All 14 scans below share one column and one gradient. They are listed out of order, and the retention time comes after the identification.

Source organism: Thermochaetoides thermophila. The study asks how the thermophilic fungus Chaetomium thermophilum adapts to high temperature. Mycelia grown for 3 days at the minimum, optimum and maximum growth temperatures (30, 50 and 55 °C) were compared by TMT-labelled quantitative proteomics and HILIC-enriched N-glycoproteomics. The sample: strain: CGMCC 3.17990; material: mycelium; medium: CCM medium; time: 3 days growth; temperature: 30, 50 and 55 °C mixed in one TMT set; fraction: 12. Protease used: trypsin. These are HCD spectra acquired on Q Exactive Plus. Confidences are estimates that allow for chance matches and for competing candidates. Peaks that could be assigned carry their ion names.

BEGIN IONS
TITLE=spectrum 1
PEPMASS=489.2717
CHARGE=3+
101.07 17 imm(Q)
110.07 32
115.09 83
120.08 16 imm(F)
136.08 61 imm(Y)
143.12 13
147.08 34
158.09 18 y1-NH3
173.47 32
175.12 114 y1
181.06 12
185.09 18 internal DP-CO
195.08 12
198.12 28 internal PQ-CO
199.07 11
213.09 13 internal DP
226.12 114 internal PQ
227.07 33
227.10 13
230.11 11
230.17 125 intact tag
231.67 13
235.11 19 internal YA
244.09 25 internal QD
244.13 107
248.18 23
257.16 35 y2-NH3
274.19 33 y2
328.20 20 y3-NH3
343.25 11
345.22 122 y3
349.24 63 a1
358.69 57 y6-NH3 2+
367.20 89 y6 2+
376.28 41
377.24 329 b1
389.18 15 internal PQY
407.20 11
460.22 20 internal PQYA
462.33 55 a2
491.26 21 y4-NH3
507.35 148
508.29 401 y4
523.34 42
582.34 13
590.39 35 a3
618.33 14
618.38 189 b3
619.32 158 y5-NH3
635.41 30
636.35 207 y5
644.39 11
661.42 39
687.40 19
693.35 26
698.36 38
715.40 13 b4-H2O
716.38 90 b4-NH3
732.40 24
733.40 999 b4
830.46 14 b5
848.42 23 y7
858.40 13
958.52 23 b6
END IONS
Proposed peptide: [TMT6plex]-FLQDPQYAVR
ID confidence: 99%
Eluted at 23.1 min

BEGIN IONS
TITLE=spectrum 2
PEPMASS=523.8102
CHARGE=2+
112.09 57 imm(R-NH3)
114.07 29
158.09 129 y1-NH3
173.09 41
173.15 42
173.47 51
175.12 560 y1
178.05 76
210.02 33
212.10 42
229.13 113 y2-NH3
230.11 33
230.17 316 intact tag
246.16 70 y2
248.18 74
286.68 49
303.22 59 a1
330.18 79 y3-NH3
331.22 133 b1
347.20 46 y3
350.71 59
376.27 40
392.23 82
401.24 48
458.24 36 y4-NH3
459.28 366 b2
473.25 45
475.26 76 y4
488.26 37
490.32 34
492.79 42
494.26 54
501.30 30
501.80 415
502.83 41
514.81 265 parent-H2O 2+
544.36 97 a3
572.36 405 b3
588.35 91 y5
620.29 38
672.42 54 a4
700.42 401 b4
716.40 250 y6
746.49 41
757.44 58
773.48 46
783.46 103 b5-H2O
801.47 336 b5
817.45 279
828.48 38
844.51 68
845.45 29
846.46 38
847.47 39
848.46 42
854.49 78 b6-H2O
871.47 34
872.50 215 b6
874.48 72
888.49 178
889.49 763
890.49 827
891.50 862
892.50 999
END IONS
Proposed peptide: [TMT6plex]-TQIQTAR
ID confidence: 99%
Eluted at 8.1 min

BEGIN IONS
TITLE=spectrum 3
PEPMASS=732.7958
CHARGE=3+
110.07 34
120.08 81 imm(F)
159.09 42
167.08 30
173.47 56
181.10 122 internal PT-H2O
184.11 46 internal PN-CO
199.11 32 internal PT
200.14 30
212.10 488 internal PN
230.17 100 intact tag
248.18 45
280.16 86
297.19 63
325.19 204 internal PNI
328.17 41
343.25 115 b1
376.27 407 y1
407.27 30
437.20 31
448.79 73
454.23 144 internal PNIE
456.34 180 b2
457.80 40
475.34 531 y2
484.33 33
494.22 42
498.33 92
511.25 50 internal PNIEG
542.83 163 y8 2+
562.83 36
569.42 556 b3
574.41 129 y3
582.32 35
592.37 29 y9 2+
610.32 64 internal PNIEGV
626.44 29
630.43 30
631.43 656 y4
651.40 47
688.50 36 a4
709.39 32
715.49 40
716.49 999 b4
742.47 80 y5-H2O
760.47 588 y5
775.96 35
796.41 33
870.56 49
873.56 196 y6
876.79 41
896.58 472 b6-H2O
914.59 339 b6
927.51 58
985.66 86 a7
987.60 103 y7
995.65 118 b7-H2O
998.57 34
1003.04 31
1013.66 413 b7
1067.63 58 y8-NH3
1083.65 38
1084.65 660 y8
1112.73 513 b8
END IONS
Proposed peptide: [TMT6plex]-ILIFPTVVPNIEGVVK[TMT6plex]
ID confidence: 99%
Eluted at 35.4 min

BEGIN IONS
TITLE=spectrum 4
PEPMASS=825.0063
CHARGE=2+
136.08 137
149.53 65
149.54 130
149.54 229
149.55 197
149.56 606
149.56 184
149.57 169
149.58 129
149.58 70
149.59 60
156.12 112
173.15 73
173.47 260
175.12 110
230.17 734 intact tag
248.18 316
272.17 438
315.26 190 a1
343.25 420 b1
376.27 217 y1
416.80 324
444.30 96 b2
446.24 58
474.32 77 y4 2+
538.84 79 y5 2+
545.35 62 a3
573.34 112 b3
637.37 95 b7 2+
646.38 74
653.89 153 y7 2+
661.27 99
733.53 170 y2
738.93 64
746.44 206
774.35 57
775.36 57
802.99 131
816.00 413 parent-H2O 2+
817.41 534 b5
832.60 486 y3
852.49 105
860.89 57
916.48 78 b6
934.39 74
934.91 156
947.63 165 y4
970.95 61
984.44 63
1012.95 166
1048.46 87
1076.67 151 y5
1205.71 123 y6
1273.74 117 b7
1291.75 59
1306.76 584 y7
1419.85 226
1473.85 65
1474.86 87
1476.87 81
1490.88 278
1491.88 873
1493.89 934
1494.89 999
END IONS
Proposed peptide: [TMT6plex]-ITEEDVK[TMT6plex]K[TMT6plex]
ID confidence: 99%
Eluted at 14.9 min

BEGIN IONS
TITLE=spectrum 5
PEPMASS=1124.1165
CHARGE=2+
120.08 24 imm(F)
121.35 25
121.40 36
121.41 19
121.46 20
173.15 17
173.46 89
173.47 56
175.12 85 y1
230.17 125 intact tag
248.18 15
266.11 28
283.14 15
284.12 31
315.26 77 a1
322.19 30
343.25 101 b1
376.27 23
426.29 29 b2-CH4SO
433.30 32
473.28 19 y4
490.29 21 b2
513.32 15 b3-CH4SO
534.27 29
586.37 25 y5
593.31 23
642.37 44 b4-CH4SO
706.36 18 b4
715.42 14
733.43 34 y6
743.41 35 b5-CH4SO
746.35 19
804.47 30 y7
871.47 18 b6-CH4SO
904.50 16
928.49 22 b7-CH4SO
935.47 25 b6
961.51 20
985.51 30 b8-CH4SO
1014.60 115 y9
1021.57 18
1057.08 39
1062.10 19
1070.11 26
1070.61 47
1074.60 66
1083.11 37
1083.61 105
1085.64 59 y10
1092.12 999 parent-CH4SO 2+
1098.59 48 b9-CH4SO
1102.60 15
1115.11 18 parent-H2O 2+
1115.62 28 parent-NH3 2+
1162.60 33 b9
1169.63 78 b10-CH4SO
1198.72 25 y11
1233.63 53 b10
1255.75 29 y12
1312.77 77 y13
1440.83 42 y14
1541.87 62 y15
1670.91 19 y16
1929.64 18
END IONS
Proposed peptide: [TMT6plex]-LM[Oxidation]SETQGGLAPLAFLNALR
ID confidence: 99%
Eluted at 35.5 min

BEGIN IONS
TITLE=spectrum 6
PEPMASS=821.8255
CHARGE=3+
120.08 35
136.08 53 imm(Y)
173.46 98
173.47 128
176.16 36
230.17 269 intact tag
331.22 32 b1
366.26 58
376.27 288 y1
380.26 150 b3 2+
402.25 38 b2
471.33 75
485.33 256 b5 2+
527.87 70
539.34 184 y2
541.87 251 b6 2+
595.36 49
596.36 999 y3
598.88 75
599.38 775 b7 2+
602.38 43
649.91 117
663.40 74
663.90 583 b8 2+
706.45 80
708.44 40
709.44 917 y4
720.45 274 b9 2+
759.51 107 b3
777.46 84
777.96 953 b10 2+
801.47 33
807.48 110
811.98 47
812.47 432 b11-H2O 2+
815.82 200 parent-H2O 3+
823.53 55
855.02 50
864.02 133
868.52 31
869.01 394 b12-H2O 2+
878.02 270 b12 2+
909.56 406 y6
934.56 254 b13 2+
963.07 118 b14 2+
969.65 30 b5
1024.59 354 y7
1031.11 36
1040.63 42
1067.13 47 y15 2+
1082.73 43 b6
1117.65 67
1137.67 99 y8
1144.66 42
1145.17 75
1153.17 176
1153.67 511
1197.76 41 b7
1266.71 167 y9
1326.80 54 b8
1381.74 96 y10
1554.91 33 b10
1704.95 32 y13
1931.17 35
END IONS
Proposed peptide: [TMT6plex]-TAK[TMT6plex]PLIDEIDSILGYK[TMT6plex]
ID confidence: 99%
Eluted at 35.4 min

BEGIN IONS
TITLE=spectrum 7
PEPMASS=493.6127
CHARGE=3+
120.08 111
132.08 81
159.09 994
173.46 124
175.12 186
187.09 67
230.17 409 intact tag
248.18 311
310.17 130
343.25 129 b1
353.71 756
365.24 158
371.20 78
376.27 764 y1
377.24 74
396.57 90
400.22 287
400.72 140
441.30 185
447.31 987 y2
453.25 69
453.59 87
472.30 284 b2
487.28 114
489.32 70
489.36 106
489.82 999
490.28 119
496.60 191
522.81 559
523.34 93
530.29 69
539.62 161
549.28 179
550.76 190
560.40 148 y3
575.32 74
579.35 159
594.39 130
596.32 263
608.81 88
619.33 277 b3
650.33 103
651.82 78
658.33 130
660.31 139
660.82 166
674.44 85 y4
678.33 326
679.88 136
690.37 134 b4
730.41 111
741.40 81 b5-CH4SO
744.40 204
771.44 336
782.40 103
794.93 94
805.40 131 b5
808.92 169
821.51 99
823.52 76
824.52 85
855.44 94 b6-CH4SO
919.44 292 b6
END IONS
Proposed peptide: [TMT6plex]-IEM[Oxidation]ADNLAK[TMT6plex]
ID confidence: 99%
Eluted at 17.2 min

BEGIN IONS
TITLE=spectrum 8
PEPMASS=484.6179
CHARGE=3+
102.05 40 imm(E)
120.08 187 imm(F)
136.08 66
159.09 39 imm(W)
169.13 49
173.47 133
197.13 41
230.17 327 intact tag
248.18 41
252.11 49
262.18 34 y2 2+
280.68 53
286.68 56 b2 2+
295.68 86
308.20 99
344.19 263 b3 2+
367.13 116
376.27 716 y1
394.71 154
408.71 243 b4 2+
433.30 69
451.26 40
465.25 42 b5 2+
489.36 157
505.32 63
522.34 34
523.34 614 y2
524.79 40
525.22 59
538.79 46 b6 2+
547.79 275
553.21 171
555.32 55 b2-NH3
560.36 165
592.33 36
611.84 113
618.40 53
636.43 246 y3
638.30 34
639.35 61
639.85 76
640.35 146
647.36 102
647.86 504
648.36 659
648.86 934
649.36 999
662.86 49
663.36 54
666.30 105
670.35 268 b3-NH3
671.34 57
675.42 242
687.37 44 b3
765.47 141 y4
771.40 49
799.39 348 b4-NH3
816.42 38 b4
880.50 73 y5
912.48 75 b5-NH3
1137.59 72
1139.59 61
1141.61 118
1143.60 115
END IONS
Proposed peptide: [TMT6plex]-WRDELFK[TMT6plex]
ID confidence: 99%
Eluted at 23.0 min

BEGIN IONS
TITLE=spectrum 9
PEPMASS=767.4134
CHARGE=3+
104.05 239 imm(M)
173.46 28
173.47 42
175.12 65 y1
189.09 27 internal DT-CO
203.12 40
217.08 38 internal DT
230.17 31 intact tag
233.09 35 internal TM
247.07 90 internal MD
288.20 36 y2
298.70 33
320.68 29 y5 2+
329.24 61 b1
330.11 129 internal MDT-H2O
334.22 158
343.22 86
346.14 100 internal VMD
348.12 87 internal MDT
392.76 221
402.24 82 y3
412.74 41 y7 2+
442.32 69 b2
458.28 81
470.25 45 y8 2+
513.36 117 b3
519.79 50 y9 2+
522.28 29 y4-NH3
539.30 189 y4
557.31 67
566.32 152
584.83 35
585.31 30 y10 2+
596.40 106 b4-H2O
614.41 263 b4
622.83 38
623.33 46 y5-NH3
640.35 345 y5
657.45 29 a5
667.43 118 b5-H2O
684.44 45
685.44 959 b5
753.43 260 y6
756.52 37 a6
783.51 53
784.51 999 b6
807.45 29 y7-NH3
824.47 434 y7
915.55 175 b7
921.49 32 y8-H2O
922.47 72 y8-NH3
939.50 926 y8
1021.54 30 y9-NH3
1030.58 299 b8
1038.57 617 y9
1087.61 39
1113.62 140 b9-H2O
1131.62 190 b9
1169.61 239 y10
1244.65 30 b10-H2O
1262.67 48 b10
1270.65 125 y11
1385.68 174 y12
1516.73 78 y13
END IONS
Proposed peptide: [TMT6plex]-VLATAVMDTMVDALTHNLR
ID confidence: 99%
Eluted at 38.0 min

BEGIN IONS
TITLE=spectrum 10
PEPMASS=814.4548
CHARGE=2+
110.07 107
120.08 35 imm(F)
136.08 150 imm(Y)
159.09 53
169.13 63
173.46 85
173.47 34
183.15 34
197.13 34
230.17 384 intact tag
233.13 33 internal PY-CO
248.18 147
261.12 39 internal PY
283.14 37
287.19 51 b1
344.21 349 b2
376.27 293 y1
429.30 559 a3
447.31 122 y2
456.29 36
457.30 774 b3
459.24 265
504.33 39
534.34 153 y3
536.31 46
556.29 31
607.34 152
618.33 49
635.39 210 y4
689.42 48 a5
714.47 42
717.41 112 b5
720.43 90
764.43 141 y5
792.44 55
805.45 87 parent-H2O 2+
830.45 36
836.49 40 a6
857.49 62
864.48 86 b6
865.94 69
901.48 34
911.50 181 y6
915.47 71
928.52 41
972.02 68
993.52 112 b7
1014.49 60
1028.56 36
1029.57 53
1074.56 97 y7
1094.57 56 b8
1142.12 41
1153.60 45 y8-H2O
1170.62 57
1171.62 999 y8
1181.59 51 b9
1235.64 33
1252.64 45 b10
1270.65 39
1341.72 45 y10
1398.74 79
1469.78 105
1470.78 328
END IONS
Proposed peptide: [TMT6plex]-GGIPYFETSAK[TMT6plex]
ID confidence: 99%
Eluted at 24.5 min

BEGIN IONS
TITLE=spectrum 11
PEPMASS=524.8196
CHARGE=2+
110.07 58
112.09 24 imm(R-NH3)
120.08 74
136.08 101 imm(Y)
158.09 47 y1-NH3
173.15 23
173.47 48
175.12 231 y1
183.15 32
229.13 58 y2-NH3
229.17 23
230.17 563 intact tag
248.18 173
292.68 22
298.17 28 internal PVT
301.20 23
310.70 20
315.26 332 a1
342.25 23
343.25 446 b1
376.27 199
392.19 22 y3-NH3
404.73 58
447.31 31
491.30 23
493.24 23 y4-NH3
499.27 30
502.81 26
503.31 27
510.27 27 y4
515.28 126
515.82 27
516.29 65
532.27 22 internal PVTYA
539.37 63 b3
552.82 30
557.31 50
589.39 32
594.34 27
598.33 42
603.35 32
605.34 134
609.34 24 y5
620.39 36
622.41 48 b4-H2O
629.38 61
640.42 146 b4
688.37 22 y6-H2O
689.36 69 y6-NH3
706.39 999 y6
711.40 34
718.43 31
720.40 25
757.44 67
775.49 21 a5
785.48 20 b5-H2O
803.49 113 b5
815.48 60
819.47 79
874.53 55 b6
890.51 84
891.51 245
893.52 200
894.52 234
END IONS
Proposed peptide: [TMT6plex]-IPVTYAR
ID confidence: 99%
Eluted at 17.3 min

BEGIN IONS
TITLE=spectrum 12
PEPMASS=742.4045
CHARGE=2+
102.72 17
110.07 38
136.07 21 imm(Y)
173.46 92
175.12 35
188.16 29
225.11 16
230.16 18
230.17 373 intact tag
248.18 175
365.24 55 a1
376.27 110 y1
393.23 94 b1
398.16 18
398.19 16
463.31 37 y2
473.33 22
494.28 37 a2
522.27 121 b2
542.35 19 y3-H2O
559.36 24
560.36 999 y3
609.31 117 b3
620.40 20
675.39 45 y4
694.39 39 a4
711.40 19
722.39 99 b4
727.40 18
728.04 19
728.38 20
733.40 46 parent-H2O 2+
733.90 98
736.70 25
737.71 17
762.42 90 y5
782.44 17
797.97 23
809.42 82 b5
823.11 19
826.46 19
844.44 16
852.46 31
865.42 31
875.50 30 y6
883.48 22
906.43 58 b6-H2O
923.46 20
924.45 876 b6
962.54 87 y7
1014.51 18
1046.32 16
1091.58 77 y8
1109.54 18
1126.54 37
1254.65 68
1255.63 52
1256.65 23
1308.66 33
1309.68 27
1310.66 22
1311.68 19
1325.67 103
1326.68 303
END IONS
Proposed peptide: [TMT6plex]-YESLSDPSK[TMT6plex]
ID confidence: 99%
Eluted at 16.8 min

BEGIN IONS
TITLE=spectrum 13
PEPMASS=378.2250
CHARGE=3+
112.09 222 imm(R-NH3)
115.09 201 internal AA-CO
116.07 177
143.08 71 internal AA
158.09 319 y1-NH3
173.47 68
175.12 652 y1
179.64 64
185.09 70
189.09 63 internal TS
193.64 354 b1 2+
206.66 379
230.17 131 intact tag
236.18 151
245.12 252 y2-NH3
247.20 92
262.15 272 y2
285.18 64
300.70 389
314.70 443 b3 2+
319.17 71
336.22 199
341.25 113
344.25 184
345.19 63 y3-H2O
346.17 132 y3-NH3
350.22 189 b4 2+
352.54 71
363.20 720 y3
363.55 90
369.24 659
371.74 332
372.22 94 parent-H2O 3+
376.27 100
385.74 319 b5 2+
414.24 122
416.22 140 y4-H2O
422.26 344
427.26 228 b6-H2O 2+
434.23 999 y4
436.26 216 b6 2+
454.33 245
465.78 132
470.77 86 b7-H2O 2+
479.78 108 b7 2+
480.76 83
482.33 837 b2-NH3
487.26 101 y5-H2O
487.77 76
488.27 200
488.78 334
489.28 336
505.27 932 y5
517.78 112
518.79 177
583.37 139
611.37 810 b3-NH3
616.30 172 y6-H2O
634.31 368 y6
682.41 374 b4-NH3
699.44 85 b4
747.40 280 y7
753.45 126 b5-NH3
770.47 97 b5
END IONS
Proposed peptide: [TMT6plex]-RLEAATSR
ID confidence: 99%
Eluted at 7.2 min

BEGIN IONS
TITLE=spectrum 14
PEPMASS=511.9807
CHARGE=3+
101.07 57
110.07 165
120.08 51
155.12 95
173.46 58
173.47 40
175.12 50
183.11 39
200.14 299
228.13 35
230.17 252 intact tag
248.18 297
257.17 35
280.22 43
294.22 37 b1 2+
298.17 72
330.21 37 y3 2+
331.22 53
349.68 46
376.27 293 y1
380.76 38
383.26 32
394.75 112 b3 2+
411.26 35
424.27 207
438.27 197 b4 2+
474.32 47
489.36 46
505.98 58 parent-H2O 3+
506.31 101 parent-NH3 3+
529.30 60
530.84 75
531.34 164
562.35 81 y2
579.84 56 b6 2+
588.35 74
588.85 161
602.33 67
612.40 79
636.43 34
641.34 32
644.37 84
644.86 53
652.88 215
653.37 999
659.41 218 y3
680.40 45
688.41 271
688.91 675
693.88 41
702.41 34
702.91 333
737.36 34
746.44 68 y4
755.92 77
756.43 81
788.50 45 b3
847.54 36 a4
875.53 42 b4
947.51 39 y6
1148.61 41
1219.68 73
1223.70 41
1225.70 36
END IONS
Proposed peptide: [TMT6plex]-K[TMT6plex]SNSPWK[TMT6plex]
ID confidence: 98%
Eluted at 14.0 min